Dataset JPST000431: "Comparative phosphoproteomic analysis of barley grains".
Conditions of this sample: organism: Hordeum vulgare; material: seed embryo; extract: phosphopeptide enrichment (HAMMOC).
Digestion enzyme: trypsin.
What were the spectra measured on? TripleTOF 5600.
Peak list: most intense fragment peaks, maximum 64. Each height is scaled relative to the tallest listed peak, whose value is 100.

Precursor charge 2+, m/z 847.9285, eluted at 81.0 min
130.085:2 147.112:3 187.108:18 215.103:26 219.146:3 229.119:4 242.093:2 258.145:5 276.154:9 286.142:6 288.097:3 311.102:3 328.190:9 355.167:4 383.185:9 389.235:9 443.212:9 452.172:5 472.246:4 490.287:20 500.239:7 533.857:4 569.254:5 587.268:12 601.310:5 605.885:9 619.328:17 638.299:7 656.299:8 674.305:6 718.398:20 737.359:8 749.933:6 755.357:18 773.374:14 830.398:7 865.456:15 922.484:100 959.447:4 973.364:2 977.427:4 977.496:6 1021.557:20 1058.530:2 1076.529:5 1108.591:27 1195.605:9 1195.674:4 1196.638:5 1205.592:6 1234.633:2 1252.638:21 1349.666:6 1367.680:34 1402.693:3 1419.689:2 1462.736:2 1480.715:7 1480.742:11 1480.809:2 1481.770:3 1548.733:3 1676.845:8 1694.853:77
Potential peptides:
1. DVLDGSSVGFVETIEK (prob. 0.99)
Formula: C74H119N17O28
Mass error: +0.8 ppm
Explained intensity: 84%
Bonds covered: 14 of 15
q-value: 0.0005
Observed mass: 1693.842 Da
Peak labels: 130.09 [y1-NH3]; 147.11 [y1]; 187.11 [a2]; 215.10 [b2]; 229.12 [internal LD]; 258.15 [y2-H2O]; 276.15 [y2]; 286.14 [internal LDG]; 328.19 [b3]; 389.24 [y3]; 443.21 [b4]; 490.29 [y4]; 500.24 [b5]; 569.25 [b6-H2O]; 587.27 [b6]; 601.31 [y5-H2O]; 619.33 [y5]; 656.30 [b7-H2O]; 674.31 [b7]; 718.40 [y6]; 755.36 [b8-H2O]; 773.37 [b8]; 830.40 [b9]; 865.46 [y7]; 922.48 [y8]; 959.45 [b10-H2O]; 1021.56 [y9]; 1058.53 [b11-H2O]; 1076.53 [b11]; 1108.59 [y10]; 1195.61 [y11]; 1205.59 [b12]; 1234.63 [y12-H2O]; 1252.64 [y12]; 1349.67 [y13-H2O]; 1367.68 [y13]; 1419.69 [b14]; 1462.74 [y14-H2O]; 1480.74 [y14]; 1548.73 [b15]; 1694.85 [parent]